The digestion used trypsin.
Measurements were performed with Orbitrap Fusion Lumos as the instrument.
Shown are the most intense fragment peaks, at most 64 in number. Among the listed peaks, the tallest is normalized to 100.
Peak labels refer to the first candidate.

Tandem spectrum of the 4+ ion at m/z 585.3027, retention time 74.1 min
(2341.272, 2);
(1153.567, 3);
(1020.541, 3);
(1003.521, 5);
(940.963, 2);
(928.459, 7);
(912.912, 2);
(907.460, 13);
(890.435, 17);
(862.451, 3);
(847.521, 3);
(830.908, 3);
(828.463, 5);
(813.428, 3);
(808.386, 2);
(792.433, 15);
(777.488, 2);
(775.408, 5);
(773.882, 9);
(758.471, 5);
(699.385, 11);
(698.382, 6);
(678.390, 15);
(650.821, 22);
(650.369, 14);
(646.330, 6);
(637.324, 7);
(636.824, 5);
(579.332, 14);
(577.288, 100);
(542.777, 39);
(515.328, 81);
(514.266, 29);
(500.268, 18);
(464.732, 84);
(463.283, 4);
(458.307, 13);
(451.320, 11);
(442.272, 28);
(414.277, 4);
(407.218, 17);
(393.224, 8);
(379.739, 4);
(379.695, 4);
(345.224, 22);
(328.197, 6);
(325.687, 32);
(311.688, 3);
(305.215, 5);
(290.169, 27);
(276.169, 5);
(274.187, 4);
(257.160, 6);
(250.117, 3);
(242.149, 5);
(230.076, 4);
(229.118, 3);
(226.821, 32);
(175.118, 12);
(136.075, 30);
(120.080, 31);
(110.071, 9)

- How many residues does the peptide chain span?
  Length: 18 residues.

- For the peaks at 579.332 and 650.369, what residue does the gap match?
  The difference is 71.037, which corresponds to alanine (A), residue mass 71.037.

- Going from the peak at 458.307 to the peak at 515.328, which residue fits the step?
  Here the gap is 57.021, a match for glycine (G) with its residue mass of 57.021.

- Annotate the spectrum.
  y1 +R (175.12); y2 +V (274.19); y3 +A (345.22); y4 +I (458.31); y5 +G (515.33); y6 +Y (678.39); y7 +N (792.43); y8 +D (907.46); y9 +L (1020.54); b1 +(tmtpro)-H (442.27); b2 +H (579.33); b2++ (290.17); b3 +A (650.37); b3++ (325.69); b4 +Y (813.43); b4++ (407.22); b5 +D (928.46); b5++ (464.73); b6++ +V (514.27); b7++ +G (542.78); b11++ (773.88); b12++ +N (830.91); y2-NH3 (257.16); y3-NH3 (328.20); y7-NH3 (775.41); y8-NH3 (890.44); y9-NH3 (1003.52); b8-H2O (1153.57); b8-H2O++ (577.29); b9-H2O++ (650.82); a1 (414.28); int. LD (229.12); int. DN (230.08); int. GIA (242.15); imm. H (110.07); imm. F (120.08); imm. Y (136.08); tag ion (305.22)

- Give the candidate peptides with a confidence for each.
  (tmtpro)-HHAYDVGSFLDNYGIAVR [0.99]